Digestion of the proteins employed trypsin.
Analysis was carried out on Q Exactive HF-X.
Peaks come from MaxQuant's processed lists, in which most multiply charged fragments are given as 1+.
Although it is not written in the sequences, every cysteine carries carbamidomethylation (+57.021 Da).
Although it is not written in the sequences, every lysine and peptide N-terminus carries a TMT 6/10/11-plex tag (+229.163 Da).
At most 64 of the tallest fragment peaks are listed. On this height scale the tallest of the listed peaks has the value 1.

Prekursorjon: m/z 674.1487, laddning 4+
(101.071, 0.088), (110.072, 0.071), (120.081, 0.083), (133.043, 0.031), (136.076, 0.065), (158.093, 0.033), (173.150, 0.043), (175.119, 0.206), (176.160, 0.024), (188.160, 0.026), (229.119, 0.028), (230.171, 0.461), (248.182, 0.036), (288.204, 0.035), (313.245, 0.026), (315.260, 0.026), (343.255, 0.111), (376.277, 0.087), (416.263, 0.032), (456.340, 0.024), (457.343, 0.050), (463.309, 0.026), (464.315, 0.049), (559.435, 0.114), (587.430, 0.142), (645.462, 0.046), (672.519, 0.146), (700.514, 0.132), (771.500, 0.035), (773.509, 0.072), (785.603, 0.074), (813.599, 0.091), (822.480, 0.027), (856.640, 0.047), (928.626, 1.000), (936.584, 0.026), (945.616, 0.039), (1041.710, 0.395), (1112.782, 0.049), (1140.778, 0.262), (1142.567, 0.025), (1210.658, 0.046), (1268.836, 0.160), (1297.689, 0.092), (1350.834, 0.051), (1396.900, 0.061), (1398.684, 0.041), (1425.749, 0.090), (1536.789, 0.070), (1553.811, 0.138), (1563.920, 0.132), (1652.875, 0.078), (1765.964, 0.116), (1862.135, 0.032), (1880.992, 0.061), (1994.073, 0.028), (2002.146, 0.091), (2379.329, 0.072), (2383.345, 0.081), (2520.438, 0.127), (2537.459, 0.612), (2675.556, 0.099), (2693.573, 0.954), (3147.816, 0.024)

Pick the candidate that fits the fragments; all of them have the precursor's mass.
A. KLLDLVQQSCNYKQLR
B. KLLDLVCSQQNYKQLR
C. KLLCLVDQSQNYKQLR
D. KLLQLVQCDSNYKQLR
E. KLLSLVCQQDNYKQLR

Answer: A (KLLDLVQQSCNYKQLR). Matched b and y ions per candidate: 21 for A, 17 for B, 11 for C, 11 for D and 12 for E.

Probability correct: 0.99
Marked peaks:
m/z 101.071: Imm-Q
m/z 133.043: Imm-C(cam)
m/z 136.076: Imm-Y
m/z 158.093: y1-NH3
m/z 175.119: y1
m/z 229.119: internal LD
m/z 230.171: intact tag
m/z 288.204: y2
m/z 416.263: y3
m/z 559.435: a1
m/z 587.430: b1
m/z 672.519: a2
m/z 700.514: b2
m/z 785.603: a3
m/z 813.599: b3
m/z 822.480: b10²⁺
m/z 928.626: b4
m/z 936.584: y5
m/z 1041.710: b5
m/z 1112.782: a6
m/z 1140.778: b6
m/z 1210.658: y7
m/z 1268.836: b7
m/z 1297.689: y8
m/z 1396.900: b8
m/z 1425.749: y9
m/z 1536.789: y10-NH3
m/z 1553.811: y10
m/z 1652.875: y11
m/z 1765.964: y12
m/z 1880.992: y13
m/z 1994.073: y14
m/z 2693.573: p